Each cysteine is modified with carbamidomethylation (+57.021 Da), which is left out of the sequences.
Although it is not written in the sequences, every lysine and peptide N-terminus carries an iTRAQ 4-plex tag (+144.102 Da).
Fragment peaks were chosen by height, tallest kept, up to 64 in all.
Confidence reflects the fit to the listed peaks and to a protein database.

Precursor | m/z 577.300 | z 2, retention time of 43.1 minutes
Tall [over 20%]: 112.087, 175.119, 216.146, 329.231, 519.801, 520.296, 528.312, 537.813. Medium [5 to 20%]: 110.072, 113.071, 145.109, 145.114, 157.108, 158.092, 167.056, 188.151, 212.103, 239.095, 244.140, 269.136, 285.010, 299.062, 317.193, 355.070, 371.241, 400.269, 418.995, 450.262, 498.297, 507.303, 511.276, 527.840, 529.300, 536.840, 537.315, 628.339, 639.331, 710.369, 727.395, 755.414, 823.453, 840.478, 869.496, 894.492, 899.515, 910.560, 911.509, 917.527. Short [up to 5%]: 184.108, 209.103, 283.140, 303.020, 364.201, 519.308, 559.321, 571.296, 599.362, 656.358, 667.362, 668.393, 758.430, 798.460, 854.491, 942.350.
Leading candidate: ALAQAGRS[Phospho]R 99%
Molecular formula: C41[13C]3H81N17[15N]O16P | Calculated mass: 1152.5887 Da | Share of listed intensity explained: 40% | Bond coverage: 5 of 8 | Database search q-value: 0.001 | From protein: MAP kinase-interacting serine/threonine-protein kinase 1 (Mknk1, O08605) | Protein positions: 408-416 | Organism: Mus musculus | Precursor neutral mass: 1152.585 Da | Residues whose order the peaks leave open: Q4-A5, G6-S8
Annotated peaks: [(175.119, "y1 +R"), (216.146, "b1 +A"), (329.231, "b2 +L"), (400.269, "b3 +A"), (599.362, "b5 +QA"), (157.108, "y1-H2O"), (158.092, "y1-NH3"), (244.140, "y2-H3PO4"), (656.358, "y6-H3PO4"), (727.395, "y7-H3PO4"), (364.201, "y7-H3PO4^2"), (840.478, "y8-H3PO4"), (188.151, "a1"), (528.312, "p-H3PO4^2"), (112.087, "imm. R-NH3"), (145.109, "cleaved tag")]

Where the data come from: The sample under study is from Mus musculus. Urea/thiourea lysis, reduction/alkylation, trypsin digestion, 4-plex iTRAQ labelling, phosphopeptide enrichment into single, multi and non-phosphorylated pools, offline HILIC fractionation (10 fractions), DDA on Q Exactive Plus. Protein cleavage by trypsin.